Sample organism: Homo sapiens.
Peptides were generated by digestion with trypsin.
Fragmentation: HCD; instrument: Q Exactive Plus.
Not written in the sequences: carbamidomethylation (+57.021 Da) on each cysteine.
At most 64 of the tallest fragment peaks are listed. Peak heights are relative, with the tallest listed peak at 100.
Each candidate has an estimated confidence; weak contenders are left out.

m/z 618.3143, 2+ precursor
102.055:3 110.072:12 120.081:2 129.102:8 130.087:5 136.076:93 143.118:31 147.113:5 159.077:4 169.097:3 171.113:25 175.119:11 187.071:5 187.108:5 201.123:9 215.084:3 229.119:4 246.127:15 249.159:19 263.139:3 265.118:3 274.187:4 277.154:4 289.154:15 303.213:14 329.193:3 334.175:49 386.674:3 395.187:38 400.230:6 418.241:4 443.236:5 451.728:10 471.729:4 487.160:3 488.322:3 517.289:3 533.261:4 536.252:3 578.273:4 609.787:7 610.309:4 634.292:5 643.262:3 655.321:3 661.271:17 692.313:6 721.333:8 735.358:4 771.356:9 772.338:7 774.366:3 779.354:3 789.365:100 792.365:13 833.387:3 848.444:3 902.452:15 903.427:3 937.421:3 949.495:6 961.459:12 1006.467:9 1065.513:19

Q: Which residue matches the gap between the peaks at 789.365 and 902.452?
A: Gap 113.087: leucine or isoleucine (L/I), residue mass 113.084.

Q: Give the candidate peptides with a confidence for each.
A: AVYLPNCDRK
Confidence in the match: 0.99

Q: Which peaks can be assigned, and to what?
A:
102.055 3 ?
110.072 12 ?
120.081 2 ?
129.102 8 y1-H2O
130.087 5 y1-NH3
136.076 93 imm. Y
143.118 31 a2
147.113 5 y1
159.077 4 ?
169.097 3 ?
171.113 25 b2
175.119 11 ?
187.071 5 ?
187.108 5 ?
201.123 9 ?
215.084 3 ?
229.119 4 ?
246.127 15 ?
249.159 19 internal YL-CO
263.139 3 internal VY
265.118 3 ?
274.187 4 ?
277.154 4 internal YL
289.154 15 ?
303.213 14 y2
329.193 3 ?
334.175 49 b3
386.674 3 y6-NH3 2+
395.187 38 y6 2+
400.230 6 y3-H2O
418.241 4 y3
443.236 5 ?
451.728 10 y7 2+
471.729 4 ?
487.160 3 internal PNCD
488.322 3 ?
517.289 3 ?
533.261 4 y8 2+
536.252 3 b9-H2O 2+
578.273 4 y4
609.787 7 ?
610.309 4 ?
634.292 5 ?
643.262 3 internal PNCDR
655.321 3 ?
661.271 17 ?
692.313 6 y5
721.333 8 ?
735.358 4 ?
771.356 9 y6-H2O
772.338 7 y6-NH3
774.366 3 ?
779.354 3 ?
789.365 100 y6
792.365 13 ?
833.387 3 ?
848.444 3 ?
902.452 15 y7
903.427 3 ?
937.421 3 ?
949.495 6 ?
961.459 12 ?
1006.467 9 ?
1065.513 19 y8